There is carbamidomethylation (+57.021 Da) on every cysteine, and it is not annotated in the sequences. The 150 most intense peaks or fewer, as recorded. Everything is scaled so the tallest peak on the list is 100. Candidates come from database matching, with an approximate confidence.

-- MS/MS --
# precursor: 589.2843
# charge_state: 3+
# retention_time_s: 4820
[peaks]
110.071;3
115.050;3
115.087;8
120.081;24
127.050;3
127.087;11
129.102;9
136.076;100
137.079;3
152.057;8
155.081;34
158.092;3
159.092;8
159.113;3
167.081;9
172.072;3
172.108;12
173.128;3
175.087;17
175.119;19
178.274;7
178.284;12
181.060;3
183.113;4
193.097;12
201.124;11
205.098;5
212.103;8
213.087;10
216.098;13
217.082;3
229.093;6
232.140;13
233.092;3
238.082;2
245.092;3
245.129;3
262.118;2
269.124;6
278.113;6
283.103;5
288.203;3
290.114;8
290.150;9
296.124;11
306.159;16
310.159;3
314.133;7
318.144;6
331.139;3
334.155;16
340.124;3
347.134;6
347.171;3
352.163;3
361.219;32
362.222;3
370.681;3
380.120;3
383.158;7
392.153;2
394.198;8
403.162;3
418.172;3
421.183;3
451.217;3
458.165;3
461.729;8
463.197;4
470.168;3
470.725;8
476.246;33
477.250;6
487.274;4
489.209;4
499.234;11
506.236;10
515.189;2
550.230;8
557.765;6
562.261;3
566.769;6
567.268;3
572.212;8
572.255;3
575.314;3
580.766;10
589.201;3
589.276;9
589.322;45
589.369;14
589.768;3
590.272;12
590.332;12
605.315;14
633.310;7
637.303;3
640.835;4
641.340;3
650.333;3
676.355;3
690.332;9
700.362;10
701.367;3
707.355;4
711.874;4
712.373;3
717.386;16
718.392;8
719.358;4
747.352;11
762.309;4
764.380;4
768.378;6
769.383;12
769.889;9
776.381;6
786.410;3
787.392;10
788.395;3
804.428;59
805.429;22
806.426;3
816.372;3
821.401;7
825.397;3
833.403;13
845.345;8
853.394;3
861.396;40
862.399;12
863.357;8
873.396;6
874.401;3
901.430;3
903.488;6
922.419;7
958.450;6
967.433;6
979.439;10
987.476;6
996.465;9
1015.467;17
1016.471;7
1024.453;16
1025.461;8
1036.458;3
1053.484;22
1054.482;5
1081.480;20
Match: FWESPDTVSQLDSVR - almost certain
Mods: none | Theoretical neutral mass: 1764.8319 Da | Precursor mass error: -0.5 ppm | Backbone bonds with an ion: 10 of 14
Matched peaks:
175.119 → y1
361.219 → y3
476.246 → y4
717.386 → y6
804.428 → y7
903.488 → y8
334.155 → b2
463.197 → b3
550.230 → b4
762.309 → b6
863.357 → b7
158.092 → y1-NH3
172.108 → y3-H2O 2+
700.362 → y6-NH3
786.410 → y7-H2O
787.392 → y7-NH3
394.198 → y7-NH3 2+
845.345 → b7-H2O
306.159 → a2
296.124 → internal ESP-H2O
314.133 → internal ESP
403.162 → internal WES
120.081 → Imm-F
159.092 → Imm-W
362.222 → y3 iso1
477.250 → y4 iso1
701.367 → y6-NH3 iso1
718.392 → y6 iso1
788.395 → y7-NH3 iso1
805.429 → y7 iso1
806.426 → y7 iso2

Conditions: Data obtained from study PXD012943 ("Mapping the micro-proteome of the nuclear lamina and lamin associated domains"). The origin of the sample is Mus musculus. The proteins were cleaved with trypsin. The instrument in this experiment was LTQ Orbitrap; ions were fragmented by HCD.